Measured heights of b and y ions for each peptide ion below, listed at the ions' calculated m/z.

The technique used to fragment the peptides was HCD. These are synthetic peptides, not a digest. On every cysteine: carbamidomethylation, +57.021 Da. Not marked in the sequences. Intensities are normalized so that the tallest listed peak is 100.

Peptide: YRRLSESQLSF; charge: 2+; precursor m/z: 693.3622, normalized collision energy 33
(166.086) 51.66 y1, (253.118) 78.91 y2, (320.172) 8.74 b2, (366.202) 8.73 y3, (403.219) 49.32 b6^2+, (446.735) 49.51 b7^2+, (476.273) 14.64 b3, (510.765) 100.00 b8^2+, (567.307) 70.02 b9^2+, (610.823) 90.82 b10^2+
(611.831) 11.16 y10^2+, (805.432) 13.50 b6, (1020.522) 8.50 b8, (1066.553) 14.23 y9

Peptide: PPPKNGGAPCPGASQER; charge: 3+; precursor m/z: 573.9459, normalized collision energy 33
(175.119) 3.70 y1, (195.113) 3.06 b2, (360.195) 5.82 b8^2+, (372.685) 35.03 y7^2+, (408.722) 7.00 b9^2+, (420.261) 2.58 b4, (452.701) 3.31 y8^2+, (488.737) 8.45 b10^2+, (501.227) 12.16 y9^2+, (519.252) 7.96 y4
(565.774) 1.82 b12^2+, (590.289) 6.30 y5, (647.311) 17.15 y6, (719.383) 23.39 b8, (744.363) 100.00 y7, (763.362) 6.02 y15^2+, (811.889) 12.65 y16^2+, (904.394) 9.02 y8, (976.467) 6.46 b10, (1001.447) 6.99 y9

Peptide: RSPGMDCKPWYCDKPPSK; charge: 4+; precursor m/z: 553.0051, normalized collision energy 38
(147.113) 23.03 y1, (186.120) 2.53 y5^3+, (214.629) 3.69 y4^2+, (234.145) 12.87 y2, (244.140) 23.46 b2, (331.198) 35.82 y3, (398.215) 65.23 b4, (416.205) 8.70 y7^2+, (426.538) 2.36 y10^3+, (428.250) 100.00 y4
(497.737) 2.50 y8^2+, (515.234) 10.78 b9^2+, (529.255) 25.95 b5, (556.345) 17.97 y5, (590.776) 5.17 y9^2+, (608.273) 8.54 b10^2+, (639.303) 16.65 y10^2+, (644.282) 76.32 b6, (671.372) 9.48 y6, (804.313) 16.54 b7
(827.334) 3.82 b13^2+, (831.403) 15.50 y7, (932.408) 15.27 b8, (994.466) 14.58 y8, (1180.546) 3.06 y9, (1277.598) 4.67 y10

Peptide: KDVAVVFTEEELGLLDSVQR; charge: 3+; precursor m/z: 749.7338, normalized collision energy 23
(175.119) 16.38 y1, (244.129) 3.59 b2, (303.178) 16.65 y2, (402.246) 11.38 y3, (414.235) 3.74 b4, (415.740) 5.57 y7^2+, (489.278) 23.47 y4, (500.793) 10.64 y9^2+, (513.303) 31.64 b5, (559.790) 5.85 b10^2+
(604.305) 94.68 y5, (612.372) 26.68 b6, (624.311) 21.47 b11^2+, (629.836) 3.44 y11^2+, (680.853) 10.97 b12^2+, (709.364) 21.80 b13^2+, (717.389) 82.67 y6, (744.881) 8.59 y13^2+, (759.440) 14.22 b7, (765.906) 19.74 b14^2+
(818.415) 6.03 y14^2+, (822.448) 5.13 b15^2+, (830.473) 29.35 y7, (860.488) 7.26 b8, (887.495) 100.00 y8, (923.478) 4.24 b17^2+, (989.530) 8.70 b9, (1000.579) 13.42 y9, (1002.536) 4.71 y18^2+, (1118.573) 6.76 b10
(1129.621) 5.20 y10, (1247.615) 24.06 b11, (1417.721) 7.31 b13

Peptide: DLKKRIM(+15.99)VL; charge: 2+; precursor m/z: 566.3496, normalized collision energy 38
(132.102) 34.01 y1, (231.170) 16.37 y2, (451.268) 28.93 b7^2+, (452.294) 48.83 y7^2+, (508.836) 21.24 y8^2+, (641.409) 19.51 b5, (647.391) 32.03 y5, (775.486) 100.00 y6, (903.581) 54.93 y7

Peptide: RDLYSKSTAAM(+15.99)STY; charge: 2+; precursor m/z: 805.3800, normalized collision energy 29
(182.081) 23.73 y1, (272.135) 33.35 b2, (283.129) 42.97 y2, (370.161) 17.63 y3, (385.219) 25.83 b3, (425.725) 2.62 b7^2+, (476.248) 4.81 b8^2+, (511.767) 7.85 b9^2+, (517.196) 22.78 y4, (547.285) 20.68 b10^2+
(548.283) 89.31 b4, (588.233) 11.32 y5, (620.803) 51.95 b11^2+, (635.315) 56.93 b5, (659.271) 6.11 y6, (664.319) 35.30 b12^2+, (714.843) 50.10 b13^2+, (760.318) 6.79 y7, (763.410) 100.00 b6, (847.350) 7.88 y8
(850.442) 27.88 b7, (951.489) 33.06 b8, (975.445) 6.77 y9, (1022.527) 62.89 b9, (1062.477) 9.38 y10, (1093.564) 73.24 b10, (1240.599) 20.69 b11, (1327.631) 3.88 b12, (1338.625) 3.14 y12

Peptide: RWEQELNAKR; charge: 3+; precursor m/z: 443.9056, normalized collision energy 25
(175.119) 11.45 y1, (187.629) 4.69 y3^2+, (236.619) 0.91 b3^2+, (244.651) 12.10 y4^2+, (300.648) 10.10 b4^2+, (301.193) 38.01 y5^2+, (303.214) 8.48 y2, (343.188) 9.98 b2, (365.169) 15.41 b5^2+, (365.714) 3.49 y6^2+
(374.251) 28.83 y3, (421.711) 1.01 b6^2+, (429.743) 3.21 y7^2+, (472.230) 31.49 b3, (478.733) 1.45 b7^2+, (488.294) 100.00 y4, (494.265) 1.00 y8^2+, (514.251) 1.14 b8^2+, (578.299) 0.92 b9^2+, (587.304) 5.45 y9^2+
(600.289) 43.80 b4, (601.378) 31.59 y5, (729.331) 88.77 b5, (730.421) 11.66 y6, (842.416) 9.69 b6, (858.479) 1.00 y7, (956.458) 2.78 b7, (1027.496) 0.92 b8

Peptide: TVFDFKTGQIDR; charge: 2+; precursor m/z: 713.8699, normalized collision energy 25
(175.119) 15.50 y1, (201.123) 28.30 b2, (290.146) 3.95 y2, (348.192) 5.17 b3, (403.230) 2.04 y3, (409.230) 2.23 y7^2+, (463.219) 16.98 b4, (482.764) 14.59 y8^2+, (531.289) 2.85 y4, (540.278) 11.86 y9^2+
(588.310) 18.30 y5, (610.287) 5.15 b5, (613.812) 100.00 y10^2+, (663.346) 8.61 y11^2+, (689.358) 46.58 y6, (738.382) 2.49 b6, (817.453) 26.98 y7, (839.430) 5.99 b7, (964.521) 23.95 y8, (1024.510) 1.38 b9
(1079.548) 19.45 y9, (1226.616) 27.51 y10, (1252.621) 6.51 b11

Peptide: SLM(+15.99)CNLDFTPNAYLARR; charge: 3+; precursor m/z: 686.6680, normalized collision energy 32
(175.119) 17.58 y1, (201.123) 21.44 b2, (348.159) 11.96 b3, (375.224) 1.22 y6^2+, (402.257) 1.83 y3, (480.772) 38.11 y8^2+, (515.341) 1.94 y4, (531.296) 19.54 y9^2+, (604.830) 100.00 y10^2+, (662.344) 74.71 y11^2+
(718.886) 53.76 y12^2+, (749.442) 1.71 y6, (775.907) 59.72 y13^2+, (855.923) 95.07 y14^2+, (929.440) 28.52 y15^2+, (960.537) 8.15 y8, (1061.585) 2.30 y9, (1208.653) 1.96 y10, (1323.680) 1.52 y11

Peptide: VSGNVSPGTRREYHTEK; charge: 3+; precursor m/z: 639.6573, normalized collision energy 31
(147.113) 8.31 y1, (187.108) 12.11 b2, (358.172) 3.75 b4, (687.350) 3.61 y11^2+, (730.866) 12.90 y12^2+, (770.884) 3.14 b14^2+, (780.400) 8.22 y13^2+, (799.394) 2.90 b9, (837.421) 5.78 y14^2+, (865.932) 56.05 y15^2+
(885.930) 7.35 b16^2+, (909.448) 100.00 y16^2+